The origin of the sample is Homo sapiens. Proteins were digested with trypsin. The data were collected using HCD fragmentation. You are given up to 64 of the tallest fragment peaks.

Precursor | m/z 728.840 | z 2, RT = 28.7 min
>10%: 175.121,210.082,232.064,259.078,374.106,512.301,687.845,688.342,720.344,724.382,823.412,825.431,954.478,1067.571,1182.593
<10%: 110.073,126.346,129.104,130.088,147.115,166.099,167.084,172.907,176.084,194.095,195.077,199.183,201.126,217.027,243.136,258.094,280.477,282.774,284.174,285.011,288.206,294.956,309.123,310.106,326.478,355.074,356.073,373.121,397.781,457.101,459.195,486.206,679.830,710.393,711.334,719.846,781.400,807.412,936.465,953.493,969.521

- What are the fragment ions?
  175.12 (y1), 288.21 (y2), 512.30 (y4), 724.38 (y6), 825.43 (y7), 953.49 (y8), 936.47 (y8-NH3), 258.09 (b2-H2O), 259.08 (b2-NH3), 373.12 (b3-H2O), 374.11 (b3-NH3), 486.21 (b4-H2O), 719.85 (precursor-H2O++), 720.34 (precursor-NH3++), 110.07 (Imm-H)

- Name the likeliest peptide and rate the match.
  QM[Oxidation]DLQTPDSHLR
How sure: strong, 90%

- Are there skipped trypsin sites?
  Missed cleavages: none.

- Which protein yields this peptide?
  Pleckstrin homology domain-containing family O member 1 (PLEKHO1, Q53GL0), residues 385 to 396.

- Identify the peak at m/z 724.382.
  That's y6 at m/z 724.382, in other words the last 6 residues (PDSHLR), charge 1+.

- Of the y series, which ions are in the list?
  y1, y2, y4, y6, y7 and y8.